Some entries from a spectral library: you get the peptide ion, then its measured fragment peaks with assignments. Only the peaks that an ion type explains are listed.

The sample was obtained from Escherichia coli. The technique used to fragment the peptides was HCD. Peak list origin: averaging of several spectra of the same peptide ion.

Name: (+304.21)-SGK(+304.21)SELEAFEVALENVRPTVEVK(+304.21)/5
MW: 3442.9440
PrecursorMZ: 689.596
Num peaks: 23
102.056 57 immonium E
201.088 15 internal EA
201.125 15 internal TV
229.119 14 internal EV
243.135 15 internal EL
244.093 11 internal EN
277.120 16 internal FE
305.211 32 tag ion
440.283 11 y(5)^2
441.289 13 b(3)^2
451.318 94 y(1)
549.324 47 b(5)^2
550.393 14 y(2)
605.867 24 b(6)^2
670.389 76 b(7)^2
673.411 32 y(9)^2
705.908 93 b(8)^2
737.933 42 y(10)^2
779.440 40 b(9)^2
794.476 44 y(11)^2
829.990 48 y(12)^2
843.963 100 b(10)^2
893.498 19 b(11)^2
Estimated confidence: very high

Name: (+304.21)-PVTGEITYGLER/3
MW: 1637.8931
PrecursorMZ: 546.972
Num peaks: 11
102.055 58 immonium E
136.076 65 immonium Y
175.120 100 y(1)
305.210 63 tag ion
474.269 42 y(4)
501.332 27 b(2)
637.334 39 y(5)
659.404 14 b(4)
738.380 53 y(6)
788.445 43 b(5)
851.466 14 y(7)
Estimated confidence: very high

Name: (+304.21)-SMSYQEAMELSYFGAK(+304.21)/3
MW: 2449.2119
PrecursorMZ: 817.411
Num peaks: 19
101.072 21 immonium Q
102.056 29 immonium E
104.054 34 immonium M
136.077 100 immonium Y
305.212 36 tag ion
392.243 14 b(1)
451.319 63 y(1)
522.356 23 y(2)
523.284 13 b(2)
579.379 43 y(3)
610.321 17 b(3)
726.448 32 y(4)
773.383 16 b(4)
889.513 12 y(5)
901.439 19 b(5)
976.539 14 y(6)
1030.486 22 b(6)
1101.523 39 b(7)
1361.606 11 b(9)
Estimated confidence: very high

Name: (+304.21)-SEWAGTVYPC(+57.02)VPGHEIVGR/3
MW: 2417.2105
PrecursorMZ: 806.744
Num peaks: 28
102.056 11 immonium E
110.072 64 immonium H
133.044 9 immonium C(cam)
136.077 96 immonium Y
157.099 14 internal VG
159.093 14 immonium W
175.121 34 y(1)
230.097 17 internal PC(+57.02)-28
258.092 44 internal PC(+57.02)
305.211 26 tag ion
355.705 10 y(6)^2
432.740 17 y(8)^2
444.298 10 y(4)
521.290 20 b(2)
534.276 9 internal PGHEI
573.340 11 y(5)
707.370 23 b(3)
767.423 10 y(7)
778.413 17 b(4)
835.430 18 b(5)
864.476 100 y(8)
918.466 31 b(6)-18
936.477 25 b(6)
963.542 10 y(9)
1017.539 13 b(7)-18
1035.546 28 b(7)
1198.603 13 b(8)
1220.629 59 y(11)
Estimated confidence: very high